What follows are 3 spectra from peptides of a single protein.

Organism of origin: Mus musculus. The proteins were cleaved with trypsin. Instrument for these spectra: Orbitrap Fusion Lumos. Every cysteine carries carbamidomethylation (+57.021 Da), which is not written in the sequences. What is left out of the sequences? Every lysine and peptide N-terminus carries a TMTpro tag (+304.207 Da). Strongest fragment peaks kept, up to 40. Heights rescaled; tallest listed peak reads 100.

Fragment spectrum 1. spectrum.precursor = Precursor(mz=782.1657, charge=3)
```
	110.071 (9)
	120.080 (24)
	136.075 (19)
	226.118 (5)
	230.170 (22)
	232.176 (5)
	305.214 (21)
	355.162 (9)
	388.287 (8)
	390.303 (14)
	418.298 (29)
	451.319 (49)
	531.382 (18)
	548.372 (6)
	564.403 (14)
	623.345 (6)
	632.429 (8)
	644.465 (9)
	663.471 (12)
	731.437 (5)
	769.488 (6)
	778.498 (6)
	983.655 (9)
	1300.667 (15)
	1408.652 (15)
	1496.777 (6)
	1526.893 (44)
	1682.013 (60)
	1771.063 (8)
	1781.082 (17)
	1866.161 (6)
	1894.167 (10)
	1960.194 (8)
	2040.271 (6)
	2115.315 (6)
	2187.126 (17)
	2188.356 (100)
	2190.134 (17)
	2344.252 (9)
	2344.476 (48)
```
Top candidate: ILISLRPQELVDVIK (99%)
Identified fragments:
- intact tag, 305.214
- internal-PQE, 355.162
- a1, 390.303
- b1, 418.298
- y1, 451.319
- b2, 531.382
- y2, 564.403
- b3, 644.465
- y3, 663.471
- y4, 778.498
- b6-NH3, 983.655
- b12, 1682.013
- b13, 1781.082
- a14, 1866.161
- b14, 1894.167
- prec, 2344.476

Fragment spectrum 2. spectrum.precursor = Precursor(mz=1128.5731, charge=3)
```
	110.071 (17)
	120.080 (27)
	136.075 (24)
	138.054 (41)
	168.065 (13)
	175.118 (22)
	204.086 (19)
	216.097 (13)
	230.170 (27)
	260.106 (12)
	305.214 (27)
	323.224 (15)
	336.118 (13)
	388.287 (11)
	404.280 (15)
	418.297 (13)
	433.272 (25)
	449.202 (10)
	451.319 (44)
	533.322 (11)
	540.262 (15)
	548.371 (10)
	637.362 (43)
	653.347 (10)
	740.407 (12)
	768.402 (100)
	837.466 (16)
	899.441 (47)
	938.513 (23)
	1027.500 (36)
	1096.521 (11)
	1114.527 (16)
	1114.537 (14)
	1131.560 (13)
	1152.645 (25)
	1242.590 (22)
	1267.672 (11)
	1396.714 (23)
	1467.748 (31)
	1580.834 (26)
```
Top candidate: QFGMMQSQIGYDILAEDTITALLHNNR (99%)
Identified fragments:
- imm H, 110.071
- imm F, 120.080
- imm Y, 136.075
- y1, 175.118
- internal-QS, 216.097
- internal-MQ, 260.106
- intact tag, 305.214
- internal-GYD, 336.118
- b1, 433.272
- internal-IGYD, 449.202
- y4, 540.262
- b3, 637.362
- y5, 653.347
- a4, 740.407
- b4, 768.402
- y7, 837.466
- b5, 899.441
- y8, 938.513
- b6, 1027.500
- b7-H2O, 1096.521
- b7, 1114.537
- y10, 1152.645
- b8, 1242.590
- y11, 1267.672
- y12, 1396.714
- y13, 1467.748
- y14, 1580.834

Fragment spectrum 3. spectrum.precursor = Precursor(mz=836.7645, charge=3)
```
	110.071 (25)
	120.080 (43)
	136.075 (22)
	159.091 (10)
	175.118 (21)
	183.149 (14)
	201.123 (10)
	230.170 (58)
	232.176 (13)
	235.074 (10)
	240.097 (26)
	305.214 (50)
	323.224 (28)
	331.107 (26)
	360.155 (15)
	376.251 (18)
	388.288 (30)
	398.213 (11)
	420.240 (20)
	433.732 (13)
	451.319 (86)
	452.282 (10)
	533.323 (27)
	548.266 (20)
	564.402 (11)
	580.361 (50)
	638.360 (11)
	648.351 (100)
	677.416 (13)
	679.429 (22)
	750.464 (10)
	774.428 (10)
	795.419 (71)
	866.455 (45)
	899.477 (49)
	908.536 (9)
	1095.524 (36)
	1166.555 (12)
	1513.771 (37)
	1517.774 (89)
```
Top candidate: DLDFANDASSM(+15.99)LASAVEK (99%)
Identified fragments:
- imm F, 120.080
- internal-SM(+15.99), 235.074
- intact tag, 305.214
- b1, 420.240
- y1, 451.319
- b2, 533.323
- y2, 580.361
- b3, 648.351
- y3, 679.429
- y4, 750.464
- b4, 795.419
- b5, 866.455
- y6, 908.536
- b7, 1095.524
- b8, 1166.555

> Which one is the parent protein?
Inositol 1,4,5-trisphosphate-gated calcium channel ITPR3 (Itpr3, P70227).